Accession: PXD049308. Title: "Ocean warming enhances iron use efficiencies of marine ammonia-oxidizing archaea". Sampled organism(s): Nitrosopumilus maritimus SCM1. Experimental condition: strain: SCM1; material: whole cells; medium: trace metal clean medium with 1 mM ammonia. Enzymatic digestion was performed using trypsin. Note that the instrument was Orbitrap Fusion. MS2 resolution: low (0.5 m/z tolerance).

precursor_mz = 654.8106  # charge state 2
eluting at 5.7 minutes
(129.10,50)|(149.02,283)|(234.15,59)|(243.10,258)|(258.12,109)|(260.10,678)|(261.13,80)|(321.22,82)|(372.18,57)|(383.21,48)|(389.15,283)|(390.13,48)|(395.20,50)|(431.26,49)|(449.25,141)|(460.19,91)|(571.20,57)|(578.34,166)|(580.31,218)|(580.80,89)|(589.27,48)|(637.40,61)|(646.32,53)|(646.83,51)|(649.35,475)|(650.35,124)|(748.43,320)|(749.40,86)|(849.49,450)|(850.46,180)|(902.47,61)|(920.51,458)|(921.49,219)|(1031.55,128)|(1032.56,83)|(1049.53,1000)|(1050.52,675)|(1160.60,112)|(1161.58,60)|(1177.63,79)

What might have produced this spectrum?
MQEATVAEQSSK, confident

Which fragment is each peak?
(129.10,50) [y1-H2O]|(149.02,283) [n/a]|(234.15,59) [y2]|(243.10,258) [b2-NH3]|(258.12,109) [n/a]|(260.10,678) [b2]|(261.13,80) [n/a]|(321.22,82) [y3]|(372.18,57) [b3-NH3]|(383.21,48) [n/a]|(389.15,283) [b3]|(390.13,48) [b3 isotope]|(395.20,50) [n/a]|(431.26,49) [y4-H2O]|(449.25,141) [y4]|(460.19,91) [b4]|(571.20,57) [n/a]|(578.34,166) [y5]|(580.31,218) [y11-H2O 2+]|(580.80,89) [n/a]|(589.27,48) [y11 2+]|(637.40,61) [n/a]|(646.32,53) [n/a]|(646.83,51) [n/a]|(649.35,475) [y6]|(650.35,124) [y6 isotope]|(748.43,320) [y7]|(749.40,86) [y7 isotope]|(849.49,450) [y8]|(850.46,180) [y8 isotope]|(902.47,61) [y9-H2O]|(920.51,458) [y9]|(921.49,219) [y9 isotope]|(1031.55,128) [y10-H2O]|(1032.56,83) [n/a]|(1049.53,1000) [y10]|(1050.52,675) [y10 isotope]|(1160.60,112) [y11-NH3]|(1161.58,60) [y11-NH3 isotope]|(1177.63,79) [y11]

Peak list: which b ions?
b2, b3 and b4.

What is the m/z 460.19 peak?
The ion at m/z 460.19 is b4, corresponding to the first 4 residues (MQEA), charge 1+.

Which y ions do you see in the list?
y2, y3, y4, y5, y6, y7, y8, y9, y10 and y11.